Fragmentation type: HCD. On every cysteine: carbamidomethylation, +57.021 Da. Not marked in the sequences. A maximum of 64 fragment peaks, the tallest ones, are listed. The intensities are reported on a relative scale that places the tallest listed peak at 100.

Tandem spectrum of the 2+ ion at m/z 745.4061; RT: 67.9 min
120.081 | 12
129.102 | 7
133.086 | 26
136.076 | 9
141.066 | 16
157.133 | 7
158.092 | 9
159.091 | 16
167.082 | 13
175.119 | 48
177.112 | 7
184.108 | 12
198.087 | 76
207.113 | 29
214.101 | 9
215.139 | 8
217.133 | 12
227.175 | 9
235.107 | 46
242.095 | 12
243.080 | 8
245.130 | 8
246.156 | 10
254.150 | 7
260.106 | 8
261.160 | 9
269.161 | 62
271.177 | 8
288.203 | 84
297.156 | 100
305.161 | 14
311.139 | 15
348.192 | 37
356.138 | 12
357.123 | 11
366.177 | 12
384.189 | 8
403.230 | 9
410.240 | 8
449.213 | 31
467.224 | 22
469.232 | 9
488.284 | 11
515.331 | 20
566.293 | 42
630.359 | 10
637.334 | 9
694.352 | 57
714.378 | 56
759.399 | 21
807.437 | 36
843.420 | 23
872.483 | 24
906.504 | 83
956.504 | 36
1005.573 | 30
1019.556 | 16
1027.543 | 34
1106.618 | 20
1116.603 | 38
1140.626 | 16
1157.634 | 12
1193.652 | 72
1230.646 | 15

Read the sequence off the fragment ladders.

Converting the precursor at m/z 745.4061 (2+) to neutral mass gives 1488.798 Da.

y series, reading in from the C-terminus, initial value water plus a proton (19.018):
y1 175.119: +156.101 = R
y2 288.203: +113.084 = L/I
y3 403.230: +115.027 = D
y4 566.293: +163.063 = Y
y5 637.334: +71.041 = A
y6 694.352: +57.018 = G
y7 807.437: +113.085 = L/I
y8 906.504: +99.067 = V
y9 1005.573: +99.069 = V
y10 1106.618: +101.045 = T
y11 1193.652: +87.034 = S
Whole peptide (MH+) minus the last y ion: 296.15 = a gap (residues unknown)

Beginning at a proton (1.007), read the b ions from the N-terminus:
b1 141.066: +140.059 = P with the terminal +43.01
b2 198.087: +57.021 = G
b3 297.156: +99.069 = V
b4 384.189: +87.033 = S

Peptide: (carb)-PGVSTVVLGAYDLR | calculated mass: 1488.794 Da. The masses do not tell L from I, so that choice is not read from the ladders.

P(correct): 99%
Peak labels: 136.076: imm. Y, 141.066: b1, 158.092: y1-NH3, 175.119: y1, 198.087: b2, 207.113: internal AY-CO, 235.107: internal AY, 269.161: a3, 271.177: y2-NH3, 288.203: y2, 297.156: b3, 366.177: b4-H2O, 384.189: b4, 403.230: y3, 467.224: b5-H2O, 566.293: y4, 637.334: y5, 694.352: y6, 807.437: y7, 906.504: y8, 1005.573: y9, 1106.618: y10, 1193.652: y11